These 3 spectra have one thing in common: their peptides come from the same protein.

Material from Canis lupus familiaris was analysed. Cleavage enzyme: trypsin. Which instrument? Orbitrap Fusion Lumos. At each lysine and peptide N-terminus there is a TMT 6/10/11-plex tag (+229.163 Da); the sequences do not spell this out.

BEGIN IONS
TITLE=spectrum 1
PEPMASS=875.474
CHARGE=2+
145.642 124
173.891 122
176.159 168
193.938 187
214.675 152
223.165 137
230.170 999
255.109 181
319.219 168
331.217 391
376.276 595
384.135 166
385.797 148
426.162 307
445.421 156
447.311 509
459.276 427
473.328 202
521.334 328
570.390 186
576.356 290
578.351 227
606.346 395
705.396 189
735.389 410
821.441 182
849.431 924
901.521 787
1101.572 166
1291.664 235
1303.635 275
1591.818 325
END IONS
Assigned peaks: y1 +K = 376.276 | y2 +A = 447.311 | y3 +E = 576.356 | y4 +E = 705.396 | y6 +PV = 901.521 | y9 +FEN = 1291.664 | b1 +T = 331.217 | b2 +Q = 459.276 | b3 +F = 606.346 | b4 +E = 735.389 | b5 +N = 849.431 | b9 = 1303.635 | a3 = 578.351 | a5 = 821.441 | tag ion = 230.170
Putative peptide: TQFENPVEEAK
How sure: very strong, 99%
Other contenders: none in contention

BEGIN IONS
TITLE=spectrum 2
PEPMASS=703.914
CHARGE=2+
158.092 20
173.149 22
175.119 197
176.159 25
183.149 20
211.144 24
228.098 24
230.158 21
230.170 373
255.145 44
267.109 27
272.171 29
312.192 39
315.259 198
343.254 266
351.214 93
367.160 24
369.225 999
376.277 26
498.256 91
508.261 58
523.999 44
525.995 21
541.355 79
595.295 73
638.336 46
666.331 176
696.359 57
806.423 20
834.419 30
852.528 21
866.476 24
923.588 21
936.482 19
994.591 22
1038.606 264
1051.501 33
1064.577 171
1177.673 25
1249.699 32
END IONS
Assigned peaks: y1 +R = 175.119 | y2 +P = 272.171 | y3 +P = 369.225 | y8 = 866.476 | y10 +PT = 1064.577 | b1 +L = 343.254 | b3 +PT = 541.355 | b6 +PLT = 852.528 | b7 +A = 923.588 | b8 +D = 1038.606 | y1-NH3 = 158.092 | y2-NH3 = 255.145 | y3-H2O = 351.214 | y6-H2O = 638.336 | a1 = 315.259 | internal PL-CO = 183.149 | internal PL = 211.144 | internal TPL = 312.192 | internal PLTAD = 498.256 | tag ion = 230.170
Putative peptide: LPTPLTADPPR
How sure: very strong, 99%
Other contenders: none in contention

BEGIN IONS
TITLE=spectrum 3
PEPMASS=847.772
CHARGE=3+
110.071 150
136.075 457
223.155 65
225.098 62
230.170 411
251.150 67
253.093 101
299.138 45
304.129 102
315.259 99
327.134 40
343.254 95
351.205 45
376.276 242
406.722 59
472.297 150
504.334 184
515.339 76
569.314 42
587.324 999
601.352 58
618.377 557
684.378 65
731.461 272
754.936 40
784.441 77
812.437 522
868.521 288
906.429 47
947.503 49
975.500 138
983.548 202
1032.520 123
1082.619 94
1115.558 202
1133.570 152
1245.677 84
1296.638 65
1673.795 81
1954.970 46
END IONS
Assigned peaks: y1 +K = 376.276 | y2 +Q = 504.334 | y3 +N = 618.377 | y4 +L = 731.461 | y5 +H = 868.521 | y6 +D = 983.548 | y7 +V = 1082.619 | y8 +Y = 1245.677 | y14 = 1954.970 | b1 +I = 343.254 | b2 +E = 472.297 | b3 +D = 587.324 | b4 +P = 684.378 | b5 +Q = 812.437 | b6 +Y = 975.500 | b7 +G = 1032.520 | b8 +T = 1133.570 | b9 +Y = 1296.638 | b12 +YVD = 1673.795 | y3-NH3 = 601.352 | b3-H2O = 569.314 | b8-H2O = 1115.558 | a1 = 315.259 | a5 = 784.441 | a6 = 947.503 | internal HL-CO = 223.155 | internal DH-CO = 225.098 | internal HL = 251.150 | internal DH = 253.093 | internal YY-CO = 299.138 | internal YY = 327.134 | H immonium = 110.071 | Y immonium = 136.075 | tag ion = 230.170
Putative peptide: IEDPQYGTYYVDHLNQK
How sure: very strong, 99%
Other contenders: none in contention

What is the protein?
Membrane-associated guanylate kinase, WW and PDZ domain-containing protein 3 (MAGI3, A0A8C0P4L5).

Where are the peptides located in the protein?
IEDPQYGTYYVDHLNQK (348-364), TQFENPVEEAK (365-375), LPTPLTADPPR (1241-1251).

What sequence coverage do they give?
They account for 39 of the protein's 1490 residues (3%).